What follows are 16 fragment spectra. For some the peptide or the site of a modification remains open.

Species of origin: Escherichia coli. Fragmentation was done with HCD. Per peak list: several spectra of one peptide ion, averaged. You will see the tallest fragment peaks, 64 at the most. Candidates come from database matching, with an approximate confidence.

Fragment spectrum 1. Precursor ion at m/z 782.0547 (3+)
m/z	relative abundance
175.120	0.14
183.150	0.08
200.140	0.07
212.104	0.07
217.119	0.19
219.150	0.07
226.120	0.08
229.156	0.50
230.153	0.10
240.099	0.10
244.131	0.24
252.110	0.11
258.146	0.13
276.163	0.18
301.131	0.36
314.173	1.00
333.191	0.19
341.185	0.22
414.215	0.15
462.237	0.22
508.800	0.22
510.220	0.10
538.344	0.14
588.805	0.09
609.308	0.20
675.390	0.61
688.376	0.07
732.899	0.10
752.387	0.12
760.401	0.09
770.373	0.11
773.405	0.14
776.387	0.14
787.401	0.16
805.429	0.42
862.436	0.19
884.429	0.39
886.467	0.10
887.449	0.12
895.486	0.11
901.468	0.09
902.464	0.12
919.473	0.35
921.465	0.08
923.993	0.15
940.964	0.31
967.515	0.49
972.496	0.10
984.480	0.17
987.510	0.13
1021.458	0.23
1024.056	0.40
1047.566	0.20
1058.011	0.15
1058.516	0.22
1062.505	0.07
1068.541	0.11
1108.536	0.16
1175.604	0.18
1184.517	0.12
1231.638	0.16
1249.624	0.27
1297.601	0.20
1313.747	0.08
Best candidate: KTFSPESEDYLKNPVFWEK
Est. probability: 0.99
Peak assignments: 462.237 [y3+]; 609.308 [y4+]; 805.429 [y6+]; 919.473 [y7+]; 1047.566 [y8+]; 940.964 [y15++]; 984.480 [y16++]; 1058.011 [y17++]; 1108.536 [y18++]; 230.153 [b2+]; 1021.458 [b9+]; 1184.517 [b10+]; 1297.601 [b11+]; 770.373 [b13++]; 258.146 [y2-H2O+]; 901.468 [y7-H2O+]; 776.387 [precursor-NH3+++]; 1058.516 [y17++ iso1]

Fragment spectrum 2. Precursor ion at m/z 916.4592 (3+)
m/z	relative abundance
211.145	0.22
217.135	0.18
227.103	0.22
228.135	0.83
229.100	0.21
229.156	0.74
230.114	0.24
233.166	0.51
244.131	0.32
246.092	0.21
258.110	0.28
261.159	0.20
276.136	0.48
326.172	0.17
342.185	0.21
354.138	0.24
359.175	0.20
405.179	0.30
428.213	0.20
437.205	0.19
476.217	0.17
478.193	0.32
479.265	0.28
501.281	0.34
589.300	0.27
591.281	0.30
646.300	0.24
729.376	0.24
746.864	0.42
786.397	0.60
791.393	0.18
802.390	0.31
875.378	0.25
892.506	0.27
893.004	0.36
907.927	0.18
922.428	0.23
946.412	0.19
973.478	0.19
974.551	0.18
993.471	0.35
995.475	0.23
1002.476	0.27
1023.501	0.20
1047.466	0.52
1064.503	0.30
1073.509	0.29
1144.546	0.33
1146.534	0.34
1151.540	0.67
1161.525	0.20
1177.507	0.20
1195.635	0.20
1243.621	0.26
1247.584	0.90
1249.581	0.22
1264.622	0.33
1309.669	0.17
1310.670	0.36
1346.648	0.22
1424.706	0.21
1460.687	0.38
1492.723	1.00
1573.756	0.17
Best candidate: LAFQEITIEELNVTVTAHEMEMAK
Est. probability: 0.90
Peak assignments: 875.378 [y7+]; 946.412 [y8+]; 1047.466 [y9+]; 1146.534 [y10+]; 1247.584 [y11+]; 1346.648 [y12+]; 1460.687 [y13+]; 1573.756 [y14+]; 1023.501 [y18++]; 1144.546 [y20++]; 589.300 [b5+]; 907.927 [y16-NH3++]; 786.397 [b7-NH3+]; 405.179 [int. FQE]; 476.217 [int. AFQE]

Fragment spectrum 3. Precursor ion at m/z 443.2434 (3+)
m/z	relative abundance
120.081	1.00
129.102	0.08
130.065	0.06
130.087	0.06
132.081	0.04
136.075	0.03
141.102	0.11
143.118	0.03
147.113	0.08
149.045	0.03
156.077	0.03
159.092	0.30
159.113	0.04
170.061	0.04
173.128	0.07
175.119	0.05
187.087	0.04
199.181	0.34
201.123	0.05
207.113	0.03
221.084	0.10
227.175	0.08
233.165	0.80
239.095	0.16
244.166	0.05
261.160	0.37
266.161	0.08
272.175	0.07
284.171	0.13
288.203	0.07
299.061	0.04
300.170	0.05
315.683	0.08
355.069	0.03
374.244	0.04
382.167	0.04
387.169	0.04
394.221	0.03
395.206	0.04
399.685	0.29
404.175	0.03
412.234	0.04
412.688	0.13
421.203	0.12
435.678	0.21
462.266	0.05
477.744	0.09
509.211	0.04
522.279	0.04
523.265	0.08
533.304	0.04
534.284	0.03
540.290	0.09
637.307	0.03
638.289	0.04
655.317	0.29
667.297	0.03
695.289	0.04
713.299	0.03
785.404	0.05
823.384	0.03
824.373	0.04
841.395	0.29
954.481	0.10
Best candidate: LFLLWDQQHK
Est. probability: 0.99
Peak assignments: 147.113 [y1+]; 284.171 [y2+]; 412.234 [y3+]; 540.290 [y4+]; 655.317 [y5+]; 841.395 [y6+]; 421.203 [y6++]; 954.481 [y7+]; 477.744 [y7++]; 534.284 [y8++]; 261.160 [b2+]; 374.244 [b3+]; 129.102 [y1-H2O+]; 130.087 [y1-NH3+]; 266.161 [y2-H2O+]; 394.221 [y3-H2O+]; 395.206 [y3-NH3+]; 522.279 [y4-H2O+]; 523.265 [y4-NH3+]; 637.307 [y5-H2O+]; 638.289 [y5-NH3+]; 823.384 [y6-H2O+]; 824.373 [y6-NH3+]; 412.688 [y6-NH3++]; 233.165 [a2+]; 199.181 [int. LL-CO]; 227.175 [int. LL]; 272.175 [int. LW-CO]; 300.170 [int. LW]; 509.211 [int. DQQH]; 120.081 [F immonium]; 159.092 [W immonium]

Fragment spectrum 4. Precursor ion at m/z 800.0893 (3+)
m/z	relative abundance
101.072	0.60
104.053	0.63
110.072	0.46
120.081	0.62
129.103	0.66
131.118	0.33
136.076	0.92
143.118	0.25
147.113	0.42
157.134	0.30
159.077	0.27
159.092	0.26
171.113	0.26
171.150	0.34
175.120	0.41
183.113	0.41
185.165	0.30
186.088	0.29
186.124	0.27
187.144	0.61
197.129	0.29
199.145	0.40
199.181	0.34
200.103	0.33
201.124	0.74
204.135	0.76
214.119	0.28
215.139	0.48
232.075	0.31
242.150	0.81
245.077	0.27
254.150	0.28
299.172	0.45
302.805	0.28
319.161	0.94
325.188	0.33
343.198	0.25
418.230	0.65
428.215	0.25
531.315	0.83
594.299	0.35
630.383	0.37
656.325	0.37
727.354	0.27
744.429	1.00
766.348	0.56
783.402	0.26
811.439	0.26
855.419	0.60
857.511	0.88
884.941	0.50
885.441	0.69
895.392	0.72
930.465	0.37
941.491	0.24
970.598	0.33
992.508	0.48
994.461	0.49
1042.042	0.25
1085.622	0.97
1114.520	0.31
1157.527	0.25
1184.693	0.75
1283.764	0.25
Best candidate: LDELNAAQMQ[Deamidated]VVDLINVLVDGK
Est. probability: 0.75
Lower-ranked matches: LDELN[Deamidated]AAQMQVVDLINVLVDGK (0.20)
These differ only in where the modification sits.
Peak assignments, taking the likeliest candidate: 147.113 [y1+]; 204.135 [y2+]; 319.161 [y3+]; 418.230 [y4+]; 531.315 [y5+]; 630.383 [y6+]; 744.429 [y7+]; 857.511 [y8+]; 970.598 [y9+]; 1085.622 [y10+]; 1184.693 [y11+]; 1283.764 [y12+]; 656.325 [b6+]; 855.419 [b8+]; 129.103 [y1-H2O+]; 186.124 [y2-H2O+]; 201.124 [a2+]; 299.172 [int. LNA]; 428.215 [int. ELNA]; 101.072 [Q immonium]; 104.053 [M immonium]

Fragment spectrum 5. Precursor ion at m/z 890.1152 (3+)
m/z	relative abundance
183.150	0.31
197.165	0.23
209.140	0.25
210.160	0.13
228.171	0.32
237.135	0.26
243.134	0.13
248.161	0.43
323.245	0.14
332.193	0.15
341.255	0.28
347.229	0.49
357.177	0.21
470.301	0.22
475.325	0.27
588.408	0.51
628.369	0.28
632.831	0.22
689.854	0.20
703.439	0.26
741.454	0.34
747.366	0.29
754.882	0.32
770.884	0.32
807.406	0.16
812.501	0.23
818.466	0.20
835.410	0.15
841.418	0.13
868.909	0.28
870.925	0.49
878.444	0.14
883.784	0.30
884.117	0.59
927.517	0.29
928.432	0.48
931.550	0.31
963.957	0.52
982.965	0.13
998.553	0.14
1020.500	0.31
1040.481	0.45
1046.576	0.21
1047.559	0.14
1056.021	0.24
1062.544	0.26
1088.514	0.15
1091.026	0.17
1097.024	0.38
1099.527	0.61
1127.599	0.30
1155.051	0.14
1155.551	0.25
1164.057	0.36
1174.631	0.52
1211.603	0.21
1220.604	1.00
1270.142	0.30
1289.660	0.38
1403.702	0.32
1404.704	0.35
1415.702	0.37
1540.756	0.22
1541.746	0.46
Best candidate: KVLESAIAN[Deamidated]AEHN[Deamidated]DGADIDDLKVTK
Est. probability: 0.99
Peak assignments: 248.161 [y2+]; 347.229 [y3+]; 475.325 [y4+]; 588.408 [y5+]; 703.439 [y6+]; 818.466 [y7+]; 931.550 [y8+]; 1046.576 [y9+]; 1174.631 [y11+]; 1289.660 [y12+]; 1404.704 [y13+]; 1541.746 [y14+]; 228.171 [b2+]; 341.255 [b3+]; 470.301 [b4+]; 628.369 [b6+]; 741.454 [b7+]; 927.517 [b9+]; 998.553 [b10+]; 1127.599 [b11+]; 632.831 [b12++]; 1091.026 [y21-H2O++]; 1155.551 [y22-H2O++]; 210.160 [b2-H2O+]; 323.245 [b3-H2O+]; 1088.514 [b21-H2O++]; 884.117 [precursor-H2O+++]; 243.134 [int. LE]; 357.177 [int. GADI]

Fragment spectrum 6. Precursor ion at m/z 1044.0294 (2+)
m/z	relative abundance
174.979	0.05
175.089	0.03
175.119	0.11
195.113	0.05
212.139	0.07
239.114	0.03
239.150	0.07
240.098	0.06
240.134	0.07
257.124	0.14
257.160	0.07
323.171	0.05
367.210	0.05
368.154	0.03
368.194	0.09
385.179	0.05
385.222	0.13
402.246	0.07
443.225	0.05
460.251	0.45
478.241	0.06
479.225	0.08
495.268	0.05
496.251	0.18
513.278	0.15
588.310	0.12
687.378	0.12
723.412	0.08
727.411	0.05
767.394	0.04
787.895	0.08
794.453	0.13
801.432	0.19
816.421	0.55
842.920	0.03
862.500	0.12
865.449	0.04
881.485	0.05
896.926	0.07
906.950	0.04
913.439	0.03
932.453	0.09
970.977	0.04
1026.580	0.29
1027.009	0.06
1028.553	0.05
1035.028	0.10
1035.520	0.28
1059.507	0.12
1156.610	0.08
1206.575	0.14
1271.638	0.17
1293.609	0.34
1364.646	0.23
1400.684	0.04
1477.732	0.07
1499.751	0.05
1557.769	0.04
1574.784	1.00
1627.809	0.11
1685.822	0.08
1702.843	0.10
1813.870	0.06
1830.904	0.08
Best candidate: KQQQPLASFQN[Deamidated]EVQPSTR
Est. probability: 0.99
Peak assignments: 175.119 [y1+]; 460.251 [y4+]; 588.310 [y5+]; 687.378 [y6+]; 816.421 [y7+]; 1059.507 [y9+]; 1206.575 [y10+]; 1293.609 [y11+]; 1364.646 [y12+]; 1477.732 [y13+]; 1574.784 [y14+]; 787.895 [y14++]; 1702.843 [y15+]; 1830.904 [y16+]; 257.160 [b2+]; 385.222 [b3+]; 513.278 [b4+]; 723.412 [b6+]; 794.453 [b7+]; 881.485 [b8+]; 1028.553 [b9+]; 1156.610 [b10+]; 1271.638 [b11+]; 1400.684 [b12+]; 1499.751 [b13+]; 1627.809 [b14+]; 443.225 [y4-NH3+]; 913.439 [y8-H2O+]; 1557.769 [y14-NH3+]; 1685.822 [y15-NH3+]; 842.920 [y15-H2O++]; 1813.870 [y16-NH3+]; 906.950 [y16-H2O++]; 970.977 [y17-H2O++]; 239.150 [b2-H2O+]; 240.134 [b2-NH3+]; 367.210 [b3-H2O+]; 368.194 [b3-NH3+]; 495.268 [b4-H2O+]; 496.251 [b4-NH3+]; 1035.028 [precursor-H2O++]; 1035.520 [precursor-NH3++]; 257.124 [int. QQ]; 385.179 [int. QQQ]

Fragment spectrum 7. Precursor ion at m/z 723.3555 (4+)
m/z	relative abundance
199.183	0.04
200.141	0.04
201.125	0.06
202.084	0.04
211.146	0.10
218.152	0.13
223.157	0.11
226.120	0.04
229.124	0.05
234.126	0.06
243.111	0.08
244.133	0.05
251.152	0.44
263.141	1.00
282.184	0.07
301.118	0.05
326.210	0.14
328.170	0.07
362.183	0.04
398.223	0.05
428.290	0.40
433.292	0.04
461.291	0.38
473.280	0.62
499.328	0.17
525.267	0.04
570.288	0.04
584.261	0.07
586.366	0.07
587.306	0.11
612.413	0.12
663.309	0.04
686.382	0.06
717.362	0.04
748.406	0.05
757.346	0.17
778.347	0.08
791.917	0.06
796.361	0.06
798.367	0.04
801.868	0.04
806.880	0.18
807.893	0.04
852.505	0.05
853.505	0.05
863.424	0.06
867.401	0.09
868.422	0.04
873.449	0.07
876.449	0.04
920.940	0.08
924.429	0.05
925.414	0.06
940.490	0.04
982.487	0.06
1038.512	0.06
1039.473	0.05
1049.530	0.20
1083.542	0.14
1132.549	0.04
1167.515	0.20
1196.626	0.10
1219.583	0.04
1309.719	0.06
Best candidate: KMPMVVEGSGEYSWLLTTEEGKQYK
Est. probability: 0.90
Peak assignments: 982.487 [y8+]; 328.170 [y8+++]; 1083.542 [y9+]; 1196.626 [y10+]; 1309.719 [y11+]; 748.406 [y12++]; 791.917 [y13++]; 873.449 [y14++]; 1038.512 [y18++]; 587.306 [b5+]; 686.382 [b6+]; 570.288 [b5-NH3+]

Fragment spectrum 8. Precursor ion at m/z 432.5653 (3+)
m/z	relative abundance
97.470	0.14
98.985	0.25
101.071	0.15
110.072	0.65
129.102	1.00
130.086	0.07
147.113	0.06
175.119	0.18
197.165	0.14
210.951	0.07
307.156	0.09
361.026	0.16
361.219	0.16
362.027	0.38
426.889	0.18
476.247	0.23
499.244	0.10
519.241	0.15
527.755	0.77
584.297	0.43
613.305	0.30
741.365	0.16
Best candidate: KLGGAQQHDSVR
Est. probability: 0.99
Peak assignments: 175.119 [y1+]; 361.219 [y3+]; 476.247 [y4+]; 613.305 [y5+]; 307.156 [y5++]; 741.365 [y6+]; 499.244 [y9++]; 527.755 [y10++]; 584.297 [y11++]; 519.241 [y10-NH3++]; 426.889 [precursor-NH3+++]; 101.071 [Q immonium]; 110.072 [H immonium]

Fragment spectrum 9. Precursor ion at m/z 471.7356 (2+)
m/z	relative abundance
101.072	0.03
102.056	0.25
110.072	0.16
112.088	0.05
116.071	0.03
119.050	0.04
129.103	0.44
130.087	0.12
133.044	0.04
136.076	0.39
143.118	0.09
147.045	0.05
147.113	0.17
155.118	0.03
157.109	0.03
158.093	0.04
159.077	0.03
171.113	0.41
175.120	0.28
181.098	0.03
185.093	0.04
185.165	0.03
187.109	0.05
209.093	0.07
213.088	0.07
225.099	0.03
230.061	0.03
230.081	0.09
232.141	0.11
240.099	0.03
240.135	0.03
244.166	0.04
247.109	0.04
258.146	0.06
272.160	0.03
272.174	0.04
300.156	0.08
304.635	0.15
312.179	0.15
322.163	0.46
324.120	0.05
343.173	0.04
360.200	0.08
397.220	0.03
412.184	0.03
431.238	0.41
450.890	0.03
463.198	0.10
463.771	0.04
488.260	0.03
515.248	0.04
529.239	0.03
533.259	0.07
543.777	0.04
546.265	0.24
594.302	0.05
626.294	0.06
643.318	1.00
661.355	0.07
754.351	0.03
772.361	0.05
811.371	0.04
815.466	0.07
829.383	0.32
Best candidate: LGEPDAQGR
Est. probability: 0.99
Peak assignments: 175.120 [y1+]; 232.141 [y2+]; 360.200 [y3+]; 431.238 [y4+]; 546.265 [y5+]; 643.318 [y6+]; 322.163 [y6++]; 772.361 [y7+]; 829.383 [y8+]; 171.113 [b2+]; 300.156 [b3+]; 157.109 [y1-H2O+]; 158.093 [y1-NH3+]; 343.173 [y3-NH3+]; 529.239 [y5-NH3+]; 626.294 [y6-NH3+]; 754.351 [y7-H2O+]; 811.371 [y8-H2O+]; 143.118 [a2+]; 272.160 [a3+]; 185.093 [int. PD-CO]; 213.088 [int. PD]; 412.184 [int. PDAQ]; 101.072 [Q immonium]; 102.056 [E immonium]; 112.088 [R-NH3 immonium]

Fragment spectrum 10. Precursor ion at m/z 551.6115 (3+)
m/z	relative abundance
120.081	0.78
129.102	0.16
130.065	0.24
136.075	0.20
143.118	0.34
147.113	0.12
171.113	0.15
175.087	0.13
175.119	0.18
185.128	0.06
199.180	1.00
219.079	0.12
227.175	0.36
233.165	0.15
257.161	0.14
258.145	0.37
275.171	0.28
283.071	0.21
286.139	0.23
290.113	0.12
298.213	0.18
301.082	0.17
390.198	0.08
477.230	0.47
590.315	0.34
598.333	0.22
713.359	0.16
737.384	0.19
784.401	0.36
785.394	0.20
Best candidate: LIAVDMDGTFLSDQK
Est. probability: 0.99
Peak assignments: 147.113 [y1+]; 275.171 [y2+]; 390.198 [y3+]; 477.230 [y4+]; 590.315 [y5+]; 737.384 [y6+]; 227.175 [b2+]; 298.213 [b3+]; 129.102 [y1-H2O+]; 257.161 [y2-H2O+]; 258.145 [y2-NH3+]; 199.180 [a2+]; 143.118 [int. AV-CO]; 171.113 [int. AV]; 185.128 [int. IA]; 286.139 [int. AVD]; 120.081 [F immonium]

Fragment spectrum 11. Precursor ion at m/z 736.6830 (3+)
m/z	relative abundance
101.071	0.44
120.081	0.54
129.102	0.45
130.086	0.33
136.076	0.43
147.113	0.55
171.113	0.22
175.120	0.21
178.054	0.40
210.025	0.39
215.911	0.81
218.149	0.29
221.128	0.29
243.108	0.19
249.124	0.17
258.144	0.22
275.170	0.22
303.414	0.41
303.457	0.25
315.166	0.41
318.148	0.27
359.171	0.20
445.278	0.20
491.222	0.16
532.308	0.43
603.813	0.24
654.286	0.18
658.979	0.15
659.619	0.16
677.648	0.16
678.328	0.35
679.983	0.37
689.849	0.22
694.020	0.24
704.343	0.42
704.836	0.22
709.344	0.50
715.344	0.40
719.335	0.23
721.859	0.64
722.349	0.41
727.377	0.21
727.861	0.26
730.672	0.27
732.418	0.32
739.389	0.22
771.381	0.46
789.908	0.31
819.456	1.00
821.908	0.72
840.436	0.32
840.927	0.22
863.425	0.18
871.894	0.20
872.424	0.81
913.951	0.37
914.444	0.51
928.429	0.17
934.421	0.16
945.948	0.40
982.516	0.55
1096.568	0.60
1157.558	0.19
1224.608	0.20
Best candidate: LGM[Oxidation]M[Oxidation]TTVSGVEM[Oxidation]SRDLAYAK
Est. probability: 0.99
Peak assignments: 147.113 [y1+]; 218.149 [y2+]; 678.328 [y12++]; 721.859 [y13++]; 771.381 [y14++]; 821.908 [y15++]; 872.424 [y16++]; 945.948 [y17++]; 679.983 [y18+++]; 171.113 [b2+]; 318.148 [b3+]; 129.102 [y1-H2O+]; 130.086 [y1-NH3+]; 689.849 [y13-CH4SO++]; 739.389 [y14-CH4SO++]; 789.908 [y15-CH4SO++]; 840.436 [y16-CH4SO++]; 863.425 [y16-H2O++]; 913.951 [y17-CH4SO++]; 715.344 [precursor-CH4SO+++]; 730.672 [precursor-H2O+++]; 359.171 [int. SRD]; 136.076 [Y immonium]; 722.349 [y13++ iso1]; 840.927 [y16-CH4SO++ iso1]; 914.444 [y17-CH4SO++ iso1]

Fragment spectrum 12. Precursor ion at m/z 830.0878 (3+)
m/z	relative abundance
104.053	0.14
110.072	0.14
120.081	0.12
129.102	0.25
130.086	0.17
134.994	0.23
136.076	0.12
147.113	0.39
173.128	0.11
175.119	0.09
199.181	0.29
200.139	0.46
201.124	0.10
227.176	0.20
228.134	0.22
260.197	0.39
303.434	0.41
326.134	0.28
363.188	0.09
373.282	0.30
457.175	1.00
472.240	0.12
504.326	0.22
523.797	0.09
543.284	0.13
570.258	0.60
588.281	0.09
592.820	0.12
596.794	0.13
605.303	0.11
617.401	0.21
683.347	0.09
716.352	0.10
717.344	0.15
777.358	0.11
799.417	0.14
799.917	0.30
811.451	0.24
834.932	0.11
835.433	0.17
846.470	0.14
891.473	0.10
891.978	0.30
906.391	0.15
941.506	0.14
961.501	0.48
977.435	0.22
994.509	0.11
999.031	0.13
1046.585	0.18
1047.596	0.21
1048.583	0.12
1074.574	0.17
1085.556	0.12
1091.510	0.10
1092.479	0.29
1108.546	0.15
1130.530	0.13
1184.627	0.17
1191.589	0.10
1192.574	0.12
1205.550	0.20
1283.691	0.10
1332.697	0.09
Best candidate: LISM[Oxidation]LRPEEVVLDAEDADITDK
Est. probability: 0.90
Peak assignments: 147.113 [y1+]; 363.188 [y3+]; 777.358 [y7+]; 906.391 [y8+]; 977.435 [y9+]; 1092.479 [y10+]; 1205.550 [y11+]; 227.176 [b2+]; 1085.556 [b9+]; 543.284 [b9++]; 1184.627 [b10+]; 592.820 [b10++]; 1283.691 [b11+]; 129.102 [y1-H2O+]; 130.086 [y1-NH3+]; 199.181 [a2+]; 104.053 [M immonium]

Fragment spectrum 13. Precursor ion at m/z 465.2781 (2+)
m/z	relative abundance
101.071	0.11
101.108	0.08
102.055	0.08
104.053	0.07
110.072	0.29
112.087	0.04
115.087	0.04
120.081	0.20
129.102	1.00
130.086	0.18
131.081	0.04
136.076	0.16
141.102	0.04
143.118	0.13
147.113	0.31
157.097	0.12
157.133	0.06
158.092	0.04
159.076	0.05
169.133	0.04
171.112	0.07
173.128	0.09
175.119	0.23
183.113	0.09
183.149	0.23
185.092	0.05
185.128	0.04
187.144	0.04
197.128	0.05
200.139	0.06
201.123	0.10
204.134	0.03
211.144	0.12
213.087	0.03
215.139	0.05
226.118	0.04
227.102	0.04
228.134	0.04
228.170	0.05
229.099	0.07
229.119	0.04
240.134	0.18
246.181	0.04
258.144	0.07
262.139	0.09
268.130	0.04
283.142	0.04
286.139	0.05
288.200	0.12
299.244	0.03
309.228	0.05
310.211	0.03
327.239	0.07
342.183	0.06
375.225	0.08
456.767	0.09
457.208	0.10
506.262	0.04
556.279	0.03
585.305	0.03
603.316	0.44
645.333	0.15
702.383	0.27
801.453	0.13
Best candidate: KVVPMLDK
Est. probability: 0.99
Peak assignments: 147.113 [y1+]; 262.139 [y2+]; 375.225 [y3+]; 506.262 [y4+]; 603.316 [y5+]; 702.383 [y6+]; 801.453 [y7+]; 228.170 [b2+]; 327.239 [b3+]; 129.102 [y1-H2O+]; 130.086 [y1-NH3+]; 585.305 [y5-H2O+]; 211.144 [b2-NH3+]; 309.228 [b3-H2O+]; 310.211 [b3-NH3+]; 204.134 [b4-NH3++]; 101.108 [a1+]; 299.244 [a3+]; 456.767 [precursor-NH3++]; 342.183 [int. PML]; 457.208 [int. PMLD]; 104.053 [M immonium]

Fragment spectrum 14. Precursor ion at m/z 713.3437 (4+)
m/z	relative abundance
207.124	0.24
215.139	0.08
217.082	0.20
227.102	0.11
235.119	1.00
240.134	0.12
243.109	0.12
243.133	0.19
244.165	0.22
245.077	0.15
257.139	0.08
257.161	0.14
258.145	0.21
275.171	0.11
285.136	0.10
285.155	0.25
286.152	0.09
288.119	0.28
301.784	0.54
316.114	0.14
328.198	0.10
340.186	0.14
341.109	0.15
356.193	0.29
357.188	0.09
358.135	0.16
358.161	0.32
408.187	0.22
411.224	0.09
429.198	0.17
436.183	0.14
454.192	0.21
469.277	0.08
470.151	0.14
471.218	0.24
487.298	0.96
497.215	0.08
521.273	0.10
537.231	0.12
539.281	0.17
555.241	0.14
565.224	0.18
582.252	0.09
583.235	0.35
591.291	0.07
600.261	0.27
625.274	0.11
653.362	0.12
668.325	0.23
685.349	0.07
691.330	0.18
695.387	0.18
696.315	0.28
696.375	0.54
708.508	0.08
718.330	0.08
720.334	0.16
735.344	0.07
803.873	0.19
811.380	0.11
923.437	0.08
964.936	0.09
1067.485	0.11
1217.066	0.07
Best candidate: LAPHFDQIANHHYRPAFDEGMQQK
Est. probability: 0.90
Peak assignments: 275.171 [y2+]; 591.291 [y5+]; 720.334 [y6+]; 735.344 [y12++]; 803.873 [y13++]; 964.936 [y16++]; 811.380 [y20+++]; 257.161 [y2-H2O+]; 258.145 [y2-NH3+]

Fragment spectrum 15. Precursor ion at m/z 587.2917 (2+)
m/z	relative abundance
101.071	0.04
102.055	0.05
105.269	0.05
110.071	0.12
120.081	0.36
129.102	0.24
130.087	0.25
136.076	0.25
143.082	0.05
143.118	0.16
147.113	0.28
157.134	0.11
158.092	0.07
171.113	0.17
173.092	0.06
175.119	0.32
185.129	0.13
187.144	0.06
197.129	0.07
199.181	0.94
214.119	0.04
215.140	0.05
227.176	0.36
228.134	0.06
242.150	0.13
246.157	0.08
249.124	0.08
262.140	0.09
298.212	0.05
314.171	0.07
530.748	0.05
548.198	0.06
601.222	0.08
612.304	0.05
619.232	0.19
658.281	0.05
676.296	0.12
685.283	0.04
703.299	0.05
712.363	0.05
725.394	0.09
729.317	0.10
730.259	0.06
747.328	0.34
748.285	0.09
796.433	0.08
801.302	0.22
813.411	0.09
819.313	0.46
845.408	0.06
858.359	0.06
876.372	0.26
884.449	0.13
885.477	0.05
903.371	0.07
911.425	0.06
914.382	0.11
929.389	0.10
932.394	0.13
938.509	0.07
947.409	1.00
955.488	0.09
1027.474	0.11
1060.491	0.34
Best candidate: LLAEAGYTADK with a sodium ion in place of a proton (+21.982 Da); the site is not settled
Est. probability: 0.99
Peak assignments: 147.113 [y1+]; 676.296 [y6+]; 747.328 [y7+]; 876.372 [y8+]; 947.409 [y9+]; 1060.491 [y10+]; 530.748 [y10++]; 227.176 [b2+]; 298.212 [b3+]; 1027.474 [b10+]; 129.102 [y1-H2O+]; 130.087 [y1-NH3+]; 658.281 [y6-H2O+]; 729.317 [y7-H2O+]; 858.359 [y8-H2O+]; 929.389 [y9-H2O+]; 199.181 [a2+]; 157.134 [int. LA-CO]; 173.092 [int. TA]; 185.129 [int. LA]; 314.171 [int. LAE]; 102.055 [E immonium]; 136.076 [Y immonium]

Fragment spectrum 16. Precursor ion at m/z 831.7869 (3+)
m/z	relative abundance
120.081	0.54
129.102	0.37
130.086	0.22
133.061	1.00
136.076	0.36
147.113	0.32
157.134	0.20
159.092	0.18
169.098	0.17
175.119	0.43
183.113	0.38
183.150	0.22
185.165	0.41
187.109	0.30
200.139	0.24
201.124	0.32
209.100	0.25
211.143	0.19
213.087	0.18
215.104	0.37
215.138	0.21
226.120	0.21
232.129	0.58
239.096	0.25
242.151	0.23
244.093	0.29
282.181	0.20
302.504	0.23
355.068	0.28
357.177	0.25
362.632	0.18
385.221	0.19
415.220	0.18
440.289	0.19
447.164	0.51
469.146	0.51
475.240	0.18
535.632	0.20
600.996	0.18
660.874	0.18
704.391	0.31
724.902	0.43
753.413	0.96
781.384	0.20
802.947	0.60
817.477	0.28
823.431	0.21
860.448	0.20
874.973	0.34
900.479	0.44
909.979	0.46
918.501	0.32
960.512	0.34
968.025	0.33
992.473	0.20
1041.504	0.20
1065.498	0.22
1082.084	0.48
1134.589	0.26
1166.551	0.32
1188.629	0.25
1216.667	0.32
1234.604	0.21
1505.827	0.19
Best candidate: LANKPGVHIYNLGAGVGSSVLDVVN
Est. probability: 0.90
Peak assignments: 133.061 [y1+]; 232.129 [y2+]; 817.477 [b8+]; 660.874 [b12++]; 724.902 [b14++]; 1505.827 [b15+]; 753.413 [b15++]; 802.947 [b16++]; 874.973 [b18++]; 918.501 [b19++]; 968.025 [b20++]; 1082.084 [b22++]; 215.104 [y2-NH3+]; 909.979 [b19-NH3++]; 157.134 [a2+]; 242.151 [int. LGA]; 415.220 [int. SVLD]; 136.076 [Y immonium]